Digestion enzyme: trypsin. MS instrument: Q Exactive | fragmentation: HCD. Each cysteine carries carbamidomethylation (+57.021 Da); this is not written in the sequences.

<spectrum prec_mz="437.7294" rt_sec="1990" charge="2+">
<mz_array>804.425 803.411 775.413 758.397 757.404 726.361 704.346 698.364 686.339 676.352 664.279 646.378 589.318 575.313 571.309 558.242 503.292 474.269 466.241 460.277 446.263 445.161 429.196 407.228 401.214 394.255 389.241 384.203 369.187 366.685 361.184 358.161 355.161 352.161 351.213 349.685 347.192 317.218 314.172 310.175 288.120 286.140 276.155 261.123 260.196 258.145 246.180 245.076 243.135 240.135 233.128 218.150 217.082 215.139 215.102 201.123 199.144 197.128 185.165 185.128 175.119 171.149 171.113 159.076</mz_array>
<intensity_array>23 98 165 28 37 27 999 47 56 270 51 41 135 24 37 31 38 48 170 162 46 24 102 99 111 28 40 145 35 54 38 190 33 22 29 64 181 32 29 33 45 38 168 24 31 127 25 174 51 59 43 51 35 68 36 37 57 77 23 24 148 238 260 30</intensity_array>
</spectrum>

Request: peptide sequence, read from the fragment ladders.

Precursor at m/z 437.7294 and 2+, hence neutral mass 873.444 Da.

y series from the C-terminal end, starting value H2O + H+ (19.018):
y2 276.155: +257.137 = a gap consistent with E + K, or R + T
y3 347.192: +71.037 = A
y4 460.277: +113.085 = L/I
y5 589.318: +129.041 = E
y6 704.346: +115.028 = D
y7 803.411: +99.065 = V
End of the y ladder to MH+: 71.04 = A

Start at 1.007 (a proton) and follow the b series from the N-terminus:
b2 171.113: +170.106 = a gap consistent with A + V, or G + L/I
b3 286.140: +115.027 = D

Result: AVDELA{257.137}, incomplete where a mass is shown. Any L could be I.

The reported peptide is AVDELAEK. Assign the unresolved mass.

257.137 Da is EK, whose residues add up to 257.138.
The peptide's calculated mass is 873.444 Da.

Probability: 99%
What each peak is:
* 171.113 = b2
* 258.145 = a3
* 276.155 = y2
* 286.140 = b3
* 314.172 = internal-ELA
* 347.192 = y3
* 358.161 = internal-DEL
* 429.196 = internal-DELA
* 460.277 = y4
* 571.309 = y5-H2O
* 589.318 = y5
* 686.339 = y6-H2O
* 704.346 = y6
* 803.411 = y7